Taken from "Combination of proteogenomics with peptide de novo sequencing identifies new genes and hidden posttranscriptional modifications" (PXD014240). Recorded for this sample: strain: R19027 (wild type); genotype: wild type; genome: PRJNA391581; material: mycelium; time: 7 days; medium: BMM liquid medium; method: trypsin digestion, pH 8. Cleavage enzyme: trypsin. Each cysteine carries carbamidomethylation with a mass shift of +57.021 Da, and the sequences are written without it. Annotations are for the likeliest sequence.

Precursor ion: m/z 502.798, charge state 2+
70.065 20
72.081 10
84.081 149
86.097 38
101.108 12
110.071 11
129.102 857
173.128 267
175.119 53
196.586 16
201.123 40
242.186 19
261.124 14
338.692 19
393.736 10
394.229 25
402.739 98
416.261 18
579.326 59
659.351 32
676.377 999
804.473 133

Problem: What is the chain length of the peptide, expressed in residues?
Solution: The peptide has 8 residues.

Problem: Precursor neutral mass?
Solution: (m/z − 1.00728) × 2 = 1003.581 Da.

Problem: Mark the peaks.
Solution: 175.119 is y1, 416.261 is y3, 579.326 is y4, 676.377 is y5, 338.692 is y5++, 804.473 is y6, 402.739 is y6++, 201.123 is b2, 659.351 is y5-NH3, 394.229 is y6-NH3++, 173.128 is a2, 242.186 is internal IK, 261.124 is internal PY, 70.065 is immonium P, 84.081 is immonium K-NH3, 86.097 is immonium L/I, 101.108 is immonium K

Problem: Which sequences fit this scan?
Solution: SIKPYLQR
How sure: secure, 99%